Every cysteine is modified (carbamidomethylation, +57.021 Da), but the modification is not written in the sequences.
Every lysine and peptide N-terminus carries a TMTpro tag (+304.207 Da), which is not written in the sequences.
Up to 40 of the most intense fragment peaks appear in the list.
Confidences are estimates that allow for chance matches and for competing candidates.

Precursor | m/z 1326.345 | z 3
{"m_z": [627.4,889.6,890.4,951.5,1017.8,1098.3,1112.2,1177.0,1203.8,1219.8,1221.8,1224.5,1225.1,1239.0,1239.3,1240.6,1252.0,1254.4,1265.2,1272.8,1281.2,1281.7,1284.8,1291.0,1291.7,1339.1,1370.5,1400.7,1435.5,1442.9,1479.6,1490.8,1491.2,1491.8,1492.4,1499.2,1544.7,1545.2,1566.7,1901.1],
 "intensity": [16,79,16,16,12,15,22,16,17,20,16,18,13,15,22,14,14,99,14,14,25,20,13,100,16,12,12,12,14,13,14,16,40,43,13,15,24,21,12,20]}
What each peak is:
889.6 y5
1219.8 y8
1225.1 y18++
1901.1 b11
1177.0 b15++
1544.7 b21++
1239.3 b24+++
Sequences that fit:
1. NSPDTNKYEGWPELLEM(+15.99)EGCLPPKPF, low, 60%
Neutral mass: 3976.013 Da

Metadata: Sampled organism(s): Macaca mulatta. Sample details: run type: fraction series; material: seminal fluid; mixed conditions: pre-THC, moderate THC, heavy THC and post-discontinuation samples plus pooled reference. The sample was digested using trypsin. The instrument was Orbitrap Fusion. The fragment scans are low resolution (about ±0.5 m/z).